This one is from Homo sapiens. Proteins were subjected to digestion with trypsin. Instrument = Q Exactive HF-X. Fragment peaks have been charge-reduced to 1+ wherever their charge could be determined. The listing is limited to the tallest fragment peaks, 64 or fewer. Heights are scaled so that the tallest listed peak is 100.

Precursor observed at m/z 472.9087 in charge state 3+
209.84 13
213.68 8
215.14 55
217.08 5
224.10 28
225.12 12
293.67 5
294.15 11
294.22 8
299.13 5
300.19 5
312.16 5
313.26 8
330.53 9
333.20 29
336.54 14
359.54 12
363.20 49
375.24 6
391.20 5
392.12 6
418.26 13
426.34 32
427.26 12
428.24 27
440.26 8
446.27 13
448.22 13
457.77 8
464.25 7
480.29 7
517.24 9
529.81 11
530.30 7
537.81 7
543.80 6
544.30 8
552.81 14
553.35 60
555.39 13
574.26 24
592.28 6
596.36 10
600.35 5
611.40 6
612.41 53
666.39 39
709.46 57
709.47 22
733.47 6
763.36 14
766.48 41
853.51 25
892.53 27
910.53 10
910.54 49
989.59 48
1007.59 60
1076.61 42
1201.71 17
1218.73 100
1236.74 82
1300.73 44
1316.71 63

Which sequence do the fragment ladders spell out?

Precursor m/z 472.9087 at 3+ works out to 1415.704 Da neutral mass.

Reading from the C-terminal end, the y series starts at water plus a proton (19.018):
y ion 313.26: +294.24 = an open gap
y ion 426.34: +113.08 = L/I
y ion 555.39: +129.05 = E
y ion 612.41: +57.02 = G
y ion 709.46: +97.05 = P
y ion 766.48: +57.02 = G
y ion 853.51: +87.03 = S
y ion 910.54: +57.03 = G
y ion 1007.59: +97.05 = P
Remaining mass between the last y ion and MH+: 409.12 = an open gap

These steps get as far as [409.12]PGSGPGEL[294.24], leaving the gaps open. I and L are not distinguished.

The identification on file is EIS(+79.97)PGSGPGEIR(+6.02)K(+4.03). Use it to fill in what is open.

The gap of 409.12 is EIS(+79.97), calculated 409.125.
The gap of 294.24 is R(+6.02)K(+4.03), calculated 294.241.
Peptide mass: 1415.705 Da (calculated).

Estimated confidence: firm, 99%
Matched peaks:
| m/z | ion |
|---|---|
| 1007.59 | y10 |
| 709.46 | y6 |
| 215.14 | a2 |
| 612.41 | y5 |
| 910.54 | y9 |
| 989.59 | y10-H2O |
| 1076.61 | y11-H3PO4 |
| 766.48 | y7 |
| 426.34 | y3 |
| 892.53 | y9-H2O |
| 853.51 | y8 |
| 336.54 | y10+++ |
| 418.26 | y8-H2O++ |
| 555.39 | y4 |
| 427.26 | y8++ |
| 225.12 | b2-H2O |
| 313.26 | y2 |
| 213.68 | y3++ |
| 392.12 | b3-H2O |
| 299.13 | internal PGSG |
| 312.16 | b3-H3PO4 |